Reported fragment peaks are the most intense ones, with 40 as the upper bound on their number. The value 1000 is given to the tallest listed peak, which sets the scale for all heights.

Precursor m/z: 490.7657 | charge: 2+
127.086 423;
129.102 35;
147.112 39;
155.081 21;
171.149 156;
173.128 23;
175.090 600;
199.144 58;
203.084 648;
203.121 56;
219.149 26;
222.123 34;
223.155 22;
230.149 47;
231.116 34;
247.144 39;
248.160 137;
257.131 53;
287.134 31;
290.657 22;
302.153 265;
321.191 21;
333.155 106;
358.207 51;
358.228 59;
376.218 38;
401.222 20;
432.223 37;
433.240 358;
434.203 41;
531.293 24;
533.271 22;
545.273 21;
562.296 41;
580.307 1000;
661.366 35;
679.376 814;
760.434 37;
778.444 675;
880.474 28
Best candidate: AMVVFGQTK
Probability correct: 0.99
Alternative assignments: n/a
Mods: none | Elemental formula: C44H73N11O12S | Calculated monoisotopic mass: 979.5161 Da | Precursor mass error: +0.8 ppm | Explained intensity: 88% | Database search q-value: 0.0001 | Observed mass: 979.517 Da
Peaks accounted for:
147.112 y1
248.160 y2
376.218 y3
433.240 y4
580.307 y5
290.657 y5++
679.376 y6
778.444 y7
203.084 b2
302.153 b3
401.222 b4
129.102 y1-H2O
230.149 y2-H2O
358.207 y3-H2O
562.296 y5-H2O
661.366 y6-H2O
760.434 y7-H2O
175.090 a2
171.149 internal-VV-CO
199.144 internal-VV
203.121 internal-MV-CO
219.149 internal-VF-CO
231.116 internal-MV
247.144 internal-VF
287.134 internal-GQT
333.155 internal-FGQ
432.223 internal-VFGQ
434.203 internal-FGQT

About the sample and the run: In terms of species, the sample is from Staphylococcus aureus. The study asks how host-mediated stress (acidic pH, neutrophils, murine abscesses) and antibiotic treatment promote antibiotic-tolerant persisters in Staphylococcus aureus. Proteomics of insoluble protein fractions was used to link protein aggregation with dormancy and regrowth. Sample details: extract: insoluble protein fraction, trypsin digest. Proteolytic enzyme: trypsin. MS used: Q Exactive.